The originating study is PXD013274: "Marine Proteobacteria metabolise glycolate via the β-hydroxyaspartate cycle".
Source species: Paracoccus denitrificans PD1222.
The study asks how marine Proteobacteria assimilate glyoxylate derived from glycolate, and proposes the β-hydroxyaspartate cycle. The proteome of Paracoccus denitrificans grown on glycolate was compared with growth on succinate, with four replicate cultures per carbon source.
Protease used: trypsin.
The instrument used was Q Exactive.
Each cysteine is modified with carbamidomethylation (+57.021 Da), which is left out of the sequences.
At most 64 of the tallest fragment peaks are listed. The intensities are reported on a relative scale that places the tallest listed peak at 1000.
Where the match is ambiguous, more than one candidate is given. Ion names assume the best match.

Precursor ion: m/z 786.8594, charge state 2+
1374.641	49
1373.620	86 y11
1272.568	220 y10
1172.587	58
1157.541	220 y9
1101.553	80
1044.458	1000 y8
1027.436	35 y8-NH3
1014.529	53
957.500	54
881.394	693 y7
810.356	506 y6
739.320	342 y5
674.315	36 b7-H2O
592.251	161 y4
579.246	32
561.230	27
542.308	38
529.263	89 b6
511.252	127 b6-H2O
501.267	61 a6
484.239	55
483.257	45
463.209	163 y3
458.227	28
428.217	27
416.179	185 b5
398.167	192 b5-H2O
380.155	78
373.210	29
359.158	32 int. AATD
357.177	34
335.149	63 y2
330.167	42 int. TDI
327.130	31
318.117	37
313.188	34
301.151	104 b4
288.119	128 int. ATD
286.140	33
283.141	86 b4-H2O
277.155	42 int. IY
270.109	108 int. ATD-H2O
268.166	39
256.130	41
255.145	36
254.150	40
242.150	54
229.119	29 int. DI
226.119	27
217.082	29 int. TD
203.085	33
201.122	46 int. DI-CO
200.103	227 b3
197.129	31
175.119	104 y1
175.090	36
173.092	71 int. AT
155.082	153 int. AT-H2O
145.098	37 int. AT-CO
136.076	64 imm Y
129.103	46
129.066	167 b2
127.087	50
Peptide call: GAATDIYAAFEQCR
ID confidence: confident, 99%
Other possibilities: n/a
PTMs: only the fixed ones
Elemental formula: C67H101N19O23S
Calculated mass: 1571.7038 Da
Precursor error: +0.3 ppm
Share of listed intensity explained: 82%
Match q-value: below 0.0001
Species: Paracoccus denitrificans
Observed mass: 1571.704 Da
Stretches of unproven order: G1-A2